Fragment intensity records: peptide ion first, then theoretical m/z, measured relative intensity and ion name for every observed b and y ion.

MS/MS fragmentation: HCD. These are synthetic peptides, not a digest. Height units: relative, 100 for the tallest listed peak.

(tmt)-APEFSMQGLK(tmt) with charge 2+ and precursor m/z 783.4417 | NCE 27
301.207(100) b1
376.276(28) y1
398.260(2) b2
489.360(5) y2
527.303(15) b3
546.381(22) y3
633.342(32) y9²⁺
674.371(4) b4
674.440(9) y4
761.403(8) b5
805.480(8) y5
892.512(12) y6
1020.502(7) b7
1039.581(11) y7
1077.524(4) b8
1168.623(2) y8
1190.608(8) b9
1265.676(58) y9

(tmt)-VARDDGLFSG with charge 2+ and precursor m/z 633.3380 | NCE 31
163.071(16) y2
310.140(11) y3
329.239(9) b1
393.719(100) b5²⁺
400.276(2) b2
422.230(9) b6²⁺
478.772(17) b7²⁺
552.306(43) b8²⁺
556.377(3) b3
595.272(2) y6
595.822(35) b9²⁺
671.404(6) b4
786.431(4) b5
866.400(1) y8
937.437(11) y9
956.536(7) b7
1103.605(3) b8

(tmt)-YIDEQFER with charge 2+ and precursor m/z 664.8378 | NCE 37
175.119(100) y1
304.162(8) y2
393.234(40) b1
451.230(9) y3
506.318(22) b2
579.289(26) y4
621.345(99) b3
708.331(97) y5
750.387(58) b4
823.358(19) y6
878.446(57) b5
936.442(29) y7
1025.514(15) b6
1154.557(28) b7

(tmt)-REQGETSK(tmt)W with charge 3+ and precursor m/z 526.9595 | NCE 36
193.639(15) b1²⁺
205.097(22) y1
258.161(17) b2²⁺
322.190(14) b3²⁺
415.222(65) b5²⁺
515.314(32) b2
562.355(82) y2
649.387(96) y3
687.891(21) b8²⁺
750.435(100) y4
829.437(16) b5
879.477(21) y5
936.499(22) y6
1017.516(22) b7
1064.557(17) y7

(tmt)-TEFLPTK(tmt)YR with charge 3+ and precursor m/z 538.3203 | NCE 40
175.119(58) y1
331.218(19) b1
338.182(6) y2
447.274(29) y5²⁺
460.260(90) b2
503.816(8) y6²⁺
577.350(17) y7²⁺
607.329(100) b3
638.389(13) b7²⁺
641.871(15) y8²⁺
719.921(20) b8²⁺
720.413(66) b4
796.488(8) y4
893.541(71) y5
918.513(4) b6
1006.625(11) y6
1153.693(8) y7

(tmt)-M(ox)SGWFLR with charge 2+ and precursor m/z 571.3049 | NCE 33
175.119(100) y1
288.203(4) y2
377.206(7) b1
435.271(3) y3
464.238(2) b2
521.259(7) b3
621.351(3) y4
678.372(32) y5
707.338(18) b4
765.404(25) y6
854.407(19) b5
967.491(6) b6

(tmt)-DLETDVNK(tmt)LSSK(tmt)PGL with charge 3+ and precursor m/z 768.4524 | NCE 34
286.176(36) y3
345.197(88) b1
458.281(25) b2
587.324(44) b3
643.434(19) y4
644.424(22) y8²⁺
687.387(45) b8²⁺
688.371(18) b4
701.445(19) y9²⁺
743.930(40) b9²⁺
750.979(100) y10²⁺
787.445(21) b10²⁺
803.398(87) b5
808.493(9) y11²⁺
817.498(44) y6
830.962(14) b11²⁺
859.017(17) y12²⁺
902.467(12) b6
923.538(23) y13²⁺
930.582(25) y7
980.080(22) y14²⁺
1009.590(6) b12²⁺
1016.510(9) b7
1486.852(3) b9

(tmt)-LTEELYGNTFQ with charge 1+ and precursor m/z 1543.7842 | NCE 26
294.145(1) y2
343.254(6) b1
444.302(7) b2
566.257(1) y5
573.345(16) b3
702.387(38) b4
729.320(4) y6
815.471(72) b5
842.404(3) y7
971.447(2) y8
978.535(100) b6
1035.556(34) b7
1149.599(53) b8
1201.537(4) y10
1250.647(59) b9
1397.715(59) b10

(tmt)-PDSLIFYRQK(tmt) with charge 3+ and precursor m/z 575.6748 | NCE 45
327.223(1) b1
330.721(2) y3²⁺
376.276(48) y1
412.253(3) y4²⁺
442.250(66) b2
485.787(3) y5²⁺
504.334(39) y2
529.282(85) b3
542.329(2) y6²⁺
598.871(2) y7²⁺
611.345(4) b8²⁺
642.366(100) b4
660.435(3) y3
699.901(3) y9²⁺
755.450(47) b5
823.499(5) y4
902.518(15) b6
970.567(11) y5
1065.582(5) b7
1083.651(10) y6
1196.735(3) y7
1283.767(3) y8
1398.794(6) y9

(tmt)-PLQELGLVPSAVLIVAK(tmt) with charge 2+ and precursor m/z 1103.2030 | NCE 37
376.276(38) y1
440.307(26) b2
447.313(43) y2
546.381(35) y3
568.366(32) b3
659.465(19) y4
697.408(58) b4
772.549(16) y5
810.492(33) b5
867.514(75) b6
871.618(6) y6
942.655(4) y7
980.598(93) b7
1029.687(3) y8
1079.666(100) b8
1126.740(52) y9
1225.808(8) y10
1263.751(3) b10
1334.788(5) b11
1338.892(2) y11
1395.914(8) y12
1433.857(6) b12
1508.998(4) y13
1546.941(4) b13
1638.040(2) y14
1660.025(3) b14
1759.093(2) b15
1766.099(1) y15

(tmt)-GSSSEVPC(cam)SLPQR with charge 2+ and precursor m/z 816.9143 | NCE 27
175.119(21) y1
287.192(12) b1
303.178(3) y2
374.224(11) b2
400.230(32) y3
461.256(10) b3
513.314(8) y4
548.288(9) b4
600.346(5) y5
677.330(62) b5
776.399(100) b6
857.430(72) y7
956.498(27) y8
1033.482(6) b8
1085.541(8) y9
1172.573(9) y10
1233.598(43) b10
1259.605(11) y11
1346.637(8) y12
1458.710(10) b12

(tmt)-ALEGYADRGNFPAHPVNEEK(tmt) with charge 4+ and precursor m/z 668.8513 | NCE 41
301.207(22) b1
376.276(52) y1
414.291(11) b2
472.766(7) y6²⁺
505.318(42) y2
543.334(19) b3
553.296(6) b8²⁺
600.355(16) b4
634.361(28) y3
637.329(4) y15³⁺
638.828(38) b10²⁺
698.875(34) y10²⁺
712.362(49) b11²⁺
748.404(99) y4
760.888(54) b12²⁺
763.419(9) b5
796.407(100) b13²⁺
834.456(5) b6
847.472(27) y5
864.936(19) b14²⁺
944.525(33) y6
949.483(11) b7